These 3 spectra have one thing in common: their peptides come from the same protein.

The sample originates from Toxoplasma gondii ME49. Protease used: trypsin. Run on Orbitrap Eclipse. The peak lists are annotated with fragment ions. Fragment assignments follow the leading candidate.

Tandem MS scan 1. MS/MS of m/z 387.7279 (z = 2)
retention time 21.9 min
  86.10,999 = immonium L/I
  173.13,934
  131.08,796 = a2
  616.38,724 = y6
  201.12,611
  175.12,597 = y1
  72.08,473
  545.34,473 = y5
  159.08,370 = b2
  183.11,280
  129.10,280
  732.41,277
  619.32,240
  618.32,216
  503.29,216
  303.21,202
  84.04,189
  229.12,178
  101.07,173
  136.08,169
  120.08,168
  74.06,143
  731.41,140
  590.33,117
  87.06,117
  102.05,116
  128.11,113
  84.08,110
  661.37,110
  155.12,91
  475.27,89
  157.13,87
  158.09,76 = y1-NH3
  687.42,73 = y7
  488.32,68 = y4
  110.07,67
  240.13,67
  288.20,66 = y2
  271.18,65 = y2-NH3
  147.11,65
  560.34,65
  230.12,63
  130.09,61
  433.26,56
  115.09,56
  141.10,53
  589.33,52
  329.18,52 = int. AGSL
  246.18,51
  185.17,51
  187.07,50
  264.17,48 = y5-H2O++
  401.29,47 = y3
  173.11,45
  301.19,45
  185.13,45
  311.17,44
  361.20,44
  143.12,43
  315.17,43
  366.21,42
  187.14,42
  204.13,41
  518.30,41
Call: SAAGSLLR
Match confidence: 99%
Not ruled out: none close

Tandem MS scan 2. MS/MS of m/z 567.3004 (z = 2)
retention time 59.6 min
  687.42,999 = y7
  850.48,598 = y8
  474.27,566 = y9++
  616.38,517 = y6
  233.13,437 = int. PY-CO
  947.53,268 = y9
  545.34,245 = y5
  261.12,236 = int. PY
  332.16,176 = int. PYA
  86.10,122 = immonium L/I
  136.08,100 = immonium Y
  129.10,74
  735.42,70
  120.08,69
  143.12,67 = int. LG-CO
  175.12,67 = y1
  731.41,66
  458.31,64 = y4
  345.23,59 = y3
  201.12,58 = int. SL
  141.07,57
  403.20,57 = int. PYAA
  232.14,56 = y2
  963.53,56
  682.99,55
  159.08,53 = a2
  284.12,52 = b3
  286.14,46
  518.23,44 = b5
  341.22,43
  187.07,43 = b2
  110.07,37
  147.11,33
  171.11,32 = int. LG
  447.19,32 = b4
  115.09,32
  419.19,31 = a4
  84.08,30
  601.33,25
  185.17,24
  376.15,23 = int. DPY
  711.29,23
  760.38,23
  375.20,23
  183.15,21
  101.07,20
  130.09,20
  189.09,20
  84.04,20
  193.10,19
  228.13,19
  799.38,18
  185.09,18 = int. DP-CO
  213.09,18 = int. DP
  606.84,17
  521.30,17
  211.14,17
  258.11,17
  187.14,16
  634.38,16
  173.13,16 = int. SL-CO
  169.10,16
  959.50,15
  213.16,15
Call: ADPYAASLLGR
Match confidence: 99%
Not ruled out: none close

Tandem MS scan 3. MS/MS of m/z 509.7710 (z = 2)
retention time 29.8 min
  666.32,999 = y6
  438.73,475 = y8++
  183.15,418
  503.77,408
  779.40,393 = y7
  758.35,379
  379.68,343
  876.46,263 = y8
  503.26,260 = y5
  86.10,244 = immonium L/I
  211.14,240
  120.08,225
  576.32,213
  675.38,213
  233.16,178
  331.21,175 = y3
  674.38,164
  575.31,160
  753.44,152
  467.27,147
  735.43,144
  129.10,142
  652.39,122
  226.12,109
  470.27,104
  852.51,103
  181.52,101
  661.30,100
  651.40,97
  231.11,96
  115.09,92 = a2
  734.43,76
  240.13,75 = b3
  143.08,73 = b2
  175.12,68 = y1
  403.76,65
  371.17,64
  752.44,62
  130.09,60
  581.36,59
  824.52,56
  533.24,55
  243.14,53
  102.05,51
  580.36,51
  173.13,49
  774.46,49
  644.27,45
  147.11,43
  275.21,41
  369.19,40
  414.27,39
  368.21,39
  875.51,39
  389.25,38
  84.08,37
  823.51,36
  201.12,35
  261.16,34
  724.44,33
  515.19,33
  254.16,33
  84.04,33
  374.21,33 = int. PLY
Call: AAPLYGDGVR
Match confidence: 99%
Not ruled out: none close
Apparently also in the isolation window: RPNVLATVVGENKK (3+), giving 147.11 is y1 | 254.16 is b2 | 275.21 is y2 | 389.25 is y3 | 467.27 is b4 | 575.31 is y5 | 580.36 is b5 | 651.40 is b6 | 674.38 is y6 | 752.44 is b7

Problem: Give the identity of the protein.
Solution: Uncharacterized protein (TGME49_203780, S8GE26).

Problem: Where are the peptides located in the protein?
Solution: ADPYAASLLGR (32-42), AAPLYGDGVR (227-236), SAAGSLLR (387-394).

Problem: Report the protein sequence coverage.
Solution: Residues covered: 29; residues in the protein: 1475; coverage: 2%.